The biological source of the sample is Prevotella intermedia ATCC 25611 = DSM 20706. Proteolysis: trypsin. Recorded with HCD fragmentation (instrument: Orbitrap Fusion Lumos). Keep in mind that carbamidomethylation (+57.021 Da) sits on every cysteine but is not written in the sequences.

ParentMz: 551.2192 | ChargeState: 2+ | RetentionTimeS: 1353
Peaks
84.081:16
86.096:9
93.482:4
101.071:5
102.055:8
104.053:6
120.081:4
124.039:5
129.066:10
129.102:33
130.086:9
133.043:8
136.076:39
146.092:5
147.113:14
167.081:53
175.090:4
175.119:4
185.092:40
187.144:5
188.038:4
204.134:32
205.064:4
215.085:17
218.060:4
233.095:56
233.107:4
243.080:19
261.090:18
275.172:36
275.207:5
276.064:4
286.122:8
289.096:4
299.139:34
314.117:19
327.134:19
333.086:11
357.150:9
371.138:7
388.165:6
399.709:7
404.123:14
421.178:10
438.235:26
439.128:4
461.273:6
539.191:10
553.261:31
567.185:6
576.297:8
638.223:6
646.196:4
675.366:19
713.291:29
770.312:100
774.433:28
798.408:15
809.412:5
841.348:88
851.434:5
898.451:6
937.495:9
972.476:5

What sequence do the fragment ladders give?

Precursor: m/z 551.2192; charge: 2+; neutral mass: 1100.424 Da.

Series: y; read from: C-terminus; start: water plus a proton (19.018):
y1 147.113: +128.095 = K
y2 204.134: +57.021 = G
y3 275.172: +71.038 = A
y4 438.235: +163.063 = Y
y5 553.261: +115.026 = D
y6 713.291: +160.030 = C(+57.02)
y7 770.312: +57.021 = G
y8 841.348: +71.036 = A
Step from the final y ion to the whole peptide (MH+): 260.08 = maybe E + M; order not shown

What the steps support is <gap 260.08>AGCDYAGK; they leave the rest open.

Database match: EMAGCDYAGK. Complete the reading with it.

260.08: EM, 260.083 by calculation
Calculated mass 1100.427 Da; observed 1100.424 Da.

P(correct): 0.99
Interpreted peaks: y1 = 147.113 | y2 = 204.134 | y3 = 275.172 | y4 = 438.235 | y5 = 553.261 | y6 = 713.291 | y6++ = 357.150 | y7 = 770.312 | y8 = 841.348 | y8++ = 421.178 | b2 = 261.090 | y1-H2O = 129.102 | y1-NH3 = 130.086 | b2-H2O = 243.080 | b3-H2O = 314.117 | b4-H2O = 371.138 | b6-H2O = 646.196 | a1 = 102.055 | a2 = 233.095 | int. AG-CO = 101.071 | int. AG = 129.066 | int. GC = 218.060 | int. CD = 276.064 | int. AGC = 289.096 | int. GCD = 333.086 | int. AGCD = 404.123 | int. CDY = 439.128 | immonium K-NH3 = 84.081 | immonium M = 104.053 | immonium C(cam) = 133.043 | immonium Y = 136.076